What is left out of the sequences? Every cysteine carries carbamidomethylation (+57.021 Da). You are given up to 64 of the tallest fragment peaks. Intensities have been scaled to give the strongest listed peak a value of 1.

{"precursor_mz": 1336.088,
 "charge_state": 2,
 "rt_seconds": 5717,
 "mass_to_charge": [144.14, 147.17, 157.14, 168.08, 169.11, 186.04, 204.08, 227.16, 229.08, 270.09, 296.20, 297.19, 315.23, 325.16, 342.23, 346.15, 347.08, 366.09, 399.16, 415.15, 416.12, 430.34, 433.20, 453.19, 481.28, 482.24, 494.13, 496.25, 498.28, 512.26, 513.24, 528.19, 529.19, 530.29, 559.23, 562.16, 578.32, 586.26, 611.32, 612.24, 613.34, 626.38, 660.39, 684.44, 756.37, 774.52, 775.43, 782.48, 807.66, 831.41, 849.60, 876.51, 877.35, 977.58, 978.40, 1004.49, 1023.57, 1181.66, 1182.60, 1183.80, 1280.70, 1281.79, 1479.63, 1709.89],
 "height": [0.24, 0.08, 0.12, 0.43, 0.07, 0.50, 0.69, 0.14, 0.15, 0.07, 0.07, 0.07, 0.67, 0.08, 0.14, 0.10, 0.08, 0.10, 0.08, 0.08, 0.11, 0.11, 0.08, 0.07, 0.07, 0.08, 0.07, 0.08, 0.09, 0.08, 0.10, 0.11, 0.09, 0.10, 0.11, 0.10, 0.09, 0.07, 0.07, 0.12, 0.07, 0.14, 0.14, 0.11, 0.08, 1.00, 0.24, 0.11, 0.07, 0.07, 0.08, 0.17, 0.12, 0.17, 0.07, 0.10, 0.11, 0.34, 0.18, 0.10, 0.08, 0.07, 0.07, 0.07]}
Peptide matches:
1. [+43.0058]-LLNNWDVCADM[+15.9949]VGTFTDTEDPAK - 0.65
2. something unlisted - 0.35
Precursor neutral mass: 2670.161 Da
Peak annotations: y1 (147.17), b1 (157.14), y3 (315.23), y4 (430.34), b4-NH3 (481.28), b4 (498.28), y5 (559.23), y6 (660.39), b5 (684.44), y7 (775.43), b6-NH3 (782.48), y15++ (807.66), y8 (876.51), y8 iso1 (877.35), y9 (1023.57), y11 (1181.66), y11 iso1 (1182.60), y12 (1280.70), y12 iso1 (1281.79)

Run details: Peptides were produced with trypsin as the protease. Fragmentation used: HCD. Low-resolution MS/MS; allow 0.5 m/z on fragment masses.